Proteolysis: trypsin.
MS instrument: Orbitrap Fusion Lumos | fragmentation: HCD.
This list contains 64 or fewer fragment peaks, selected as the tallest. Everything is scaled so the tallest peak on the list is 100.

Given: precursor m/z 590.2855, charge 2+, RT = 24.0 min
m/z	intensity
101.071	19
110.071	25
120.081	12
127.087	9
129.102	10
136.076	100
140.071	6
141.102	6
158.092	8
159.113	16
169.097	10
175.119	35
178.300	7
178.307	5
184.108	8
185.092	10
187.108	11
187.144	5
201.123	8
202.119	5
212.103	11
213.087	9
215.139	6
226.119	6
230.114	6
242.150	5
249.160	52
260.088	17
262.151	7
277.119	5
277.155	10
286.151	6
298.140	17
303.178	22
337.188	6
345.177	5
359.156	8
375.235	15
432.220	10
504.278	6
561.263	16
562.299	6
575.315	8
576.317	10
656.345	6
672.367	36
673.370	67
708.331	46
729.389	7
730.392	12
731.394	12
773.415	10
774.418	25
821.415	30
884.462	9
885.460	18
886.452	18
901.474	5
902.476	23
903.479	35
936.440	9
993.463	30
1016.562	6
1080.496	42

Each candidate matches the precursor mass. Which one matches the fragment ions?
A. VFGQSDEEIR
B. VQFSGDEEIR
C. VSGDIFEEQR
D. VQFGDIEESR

Answer C: VSGDIFEEQR.

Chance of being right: 0.99
Annotated peaks: y1 175.119 | y2 303.178 | y3 432.220 | y4 561.263 | y5 708.331 | y6 821.415 | y7 936.440 | y8 993.463 | y9 1080.496 | b2 187.108 | b4 359.156 | y1-NH3 158.092 | y2-NH3 286.151 | b2-H2O 169.097 | b3-H2O 226.119 | a2 159.113 | SGD internal 260.088 | immonium Q 101.071 | immonium F 120.081